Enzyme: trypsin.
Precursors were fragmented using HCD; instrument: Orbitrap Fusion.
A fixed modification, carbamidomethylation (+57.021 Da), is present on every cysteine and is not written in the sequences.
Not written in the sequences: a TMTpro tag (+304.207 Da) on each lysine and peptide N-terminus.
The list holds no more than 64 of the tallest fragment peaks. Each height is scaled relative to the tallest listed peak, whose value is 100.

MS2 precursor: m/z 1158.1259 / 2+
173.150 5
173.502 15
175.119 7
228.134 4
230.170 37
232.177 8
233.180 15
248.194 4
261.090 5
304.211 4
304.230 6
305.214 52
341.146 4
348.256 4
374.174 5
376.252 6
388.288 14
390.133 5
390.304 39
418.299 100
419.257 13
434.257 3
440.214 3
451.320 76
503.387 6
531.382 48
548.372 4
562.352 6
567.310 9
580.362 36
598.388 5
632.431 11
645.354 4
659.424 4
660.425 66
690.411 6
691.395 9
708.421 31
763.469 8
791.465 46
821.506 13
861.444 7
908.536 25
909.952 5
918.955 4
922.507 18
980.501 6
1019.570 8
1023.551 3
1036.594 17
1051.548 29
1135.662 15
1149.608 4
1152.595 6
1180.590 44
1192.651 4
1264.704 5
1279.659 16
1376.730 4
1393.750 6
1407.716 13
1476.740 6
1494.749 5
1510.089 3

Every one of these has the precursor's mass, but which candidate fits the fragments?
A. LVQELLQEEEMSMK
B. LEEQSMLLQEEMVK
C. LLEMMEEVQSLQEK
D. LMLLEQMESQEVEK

LLEMMEEVQSLQEK, listed as C.

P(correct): 0.99
Peak identities:
internal-VQ 228.134
internal-EM 261.090
cleaved tag 305.214
internal-LEM 374.174
internal-MEE 390.133
a_1+ 390.304
b_1+ 418.299
y_1+ 451.320
a_2+ 503.387
b_2+ 531.382
y_2-H2O+ 562.352
y_2+ 580.362
a_3+ 632.431
b_3+ 660.425
y_3-H2O+ 690.411
y_3-NH3+ 691.395
y_3+ 708.421
a_4+ 763.469
b_4+ 791.465
y_4+ 821.506
y_5+ 908.536
b_5+ 922.507
y_6-NH3+ 1019.570
a_6+ 1023.551
y_6+ 1036.594
b_6+ 1051.548
y_7+ 1135.662
precursor-NH3++ 1149.608
a_7+ 1152.595
b_7+ 1180.590
y_8+ 1264.704
b_8+ 1279.659
y_9-NH3+ 1376.730
y_9+ 1393.750
b_9+ 1407.716
b_10-H2O+ 1476.740
b_10+ 1494.749